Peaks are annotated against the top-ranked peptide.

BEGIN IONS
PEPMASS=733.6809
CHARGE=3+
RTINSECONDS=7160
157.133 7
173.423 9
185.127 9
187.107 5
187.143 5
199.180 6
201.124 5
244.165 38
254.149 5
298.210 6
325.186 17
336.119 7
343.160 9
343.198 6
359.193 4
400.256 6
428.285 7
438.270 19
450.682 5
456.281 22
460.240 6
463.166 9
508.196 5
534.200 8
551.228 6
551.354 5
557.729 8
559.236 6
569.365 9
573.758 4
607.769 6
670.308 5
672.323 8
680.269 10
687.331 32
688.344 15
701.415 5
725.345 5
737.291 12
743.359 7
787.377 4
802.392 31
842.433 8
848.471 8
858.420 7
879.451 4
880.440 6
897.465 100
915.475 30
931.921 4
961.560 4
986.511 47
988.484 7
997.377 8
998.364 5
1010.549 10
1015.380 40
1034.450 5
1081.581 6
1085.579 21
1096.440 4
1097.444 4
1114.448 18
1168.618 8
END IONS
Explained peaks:
- 897.465: y(8)-H2O
- 986.511: y(9)
- 1015.380: b(9)
- 244.165: y(2)
- 802.392: y(7)
- 915.475: y(8)
- 1085.579: y(10)
- 1114.448: b(10)
- 688.344: y(6)
- 737.291: b(7)
- 680.269: b(6)
- 463.166: b(4)-NH3
- 185.127: int AI
- 343.160: int IND
- 534.200: b(5)-NH3
- 997.377: b(9)-H2O
- 157.133: int AI-CO
- 336.119: int GYD
- 551.228: b(5)
- 460.240: y(4)
- 1097.444: b(10)-H2O 13C
- 1096.440: b(10)-H2O
- 359.193: y(3)
First choice: QM(+15.99)FGAEGYDVVAINDLTDPK
Confidence: almost certain
Also possible: none found
Precursor mass error: +0.3 ppm; Explained intensity: 58%; Neutral mass: 2198.021 Da; Residues the ladder does not order: Q1-A5, Y8-D9, D15-L16, P19-K20

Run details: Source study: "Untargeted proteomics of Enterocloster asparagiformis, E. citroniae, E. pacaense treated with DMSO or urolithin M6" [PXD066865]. The sample was digested using trypsin. Spectra were acquired on Orbitrap Fusion.